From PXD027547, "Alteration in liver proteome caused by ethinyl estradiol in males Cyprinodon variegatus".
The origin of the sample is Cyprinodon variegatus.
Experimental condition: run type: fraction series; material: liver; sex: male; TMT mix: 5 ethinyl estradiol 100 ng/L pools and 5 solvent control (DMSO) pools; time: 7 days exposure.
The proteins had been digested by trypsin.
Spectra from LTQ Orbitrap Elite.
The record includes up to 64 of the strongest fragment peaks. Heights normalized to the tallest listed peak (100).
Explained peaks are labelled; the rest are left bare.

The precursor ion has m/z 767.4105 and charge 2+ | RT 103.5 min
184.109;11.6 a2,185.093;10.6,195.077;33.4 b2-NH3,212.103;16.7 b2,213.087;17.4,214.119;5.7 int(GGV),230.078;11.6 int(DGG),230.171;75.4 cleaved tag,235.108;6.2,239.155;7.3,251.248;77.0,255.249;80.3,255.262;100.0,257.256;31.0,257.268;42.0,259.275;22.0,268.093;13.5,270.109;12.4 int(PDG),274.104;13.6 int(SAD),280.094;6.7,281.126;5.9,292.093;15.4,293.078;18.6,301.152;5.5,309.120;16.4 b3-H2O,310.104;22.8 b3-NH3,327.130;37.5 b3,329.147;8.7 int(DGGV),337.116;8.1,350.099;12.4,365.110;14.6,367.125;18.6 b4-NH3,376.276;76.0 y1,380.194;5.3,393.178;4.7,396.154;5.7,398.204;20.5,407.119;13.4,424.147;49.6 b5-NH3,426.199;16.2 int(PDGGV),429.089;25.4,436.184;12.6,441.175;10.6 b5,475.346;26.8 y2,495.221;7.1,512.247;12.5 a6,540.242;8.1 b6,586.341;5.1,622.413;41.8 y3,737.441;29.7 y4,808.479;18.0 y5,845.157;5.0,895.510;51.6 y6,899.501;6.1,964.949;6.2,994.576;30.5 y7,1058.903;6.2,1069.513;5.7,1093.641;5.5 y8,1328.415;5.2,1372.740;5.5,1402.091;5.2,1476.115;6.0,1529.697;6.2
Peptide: NPDGGVVSADFVK[TMT6plex]
Estimated confidence: very high, 99%
Alternatives: nothing close
Formula: C65[13C]4H109N16[15N]O22; Theoretical neutral mass: 1532.8038 Da; Error: +1.7 ppm; Share of listed intensity explained: 50%; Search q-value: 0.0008; Neutral mass: 1532.806 Da; Residues the ladder does not order: N1-P2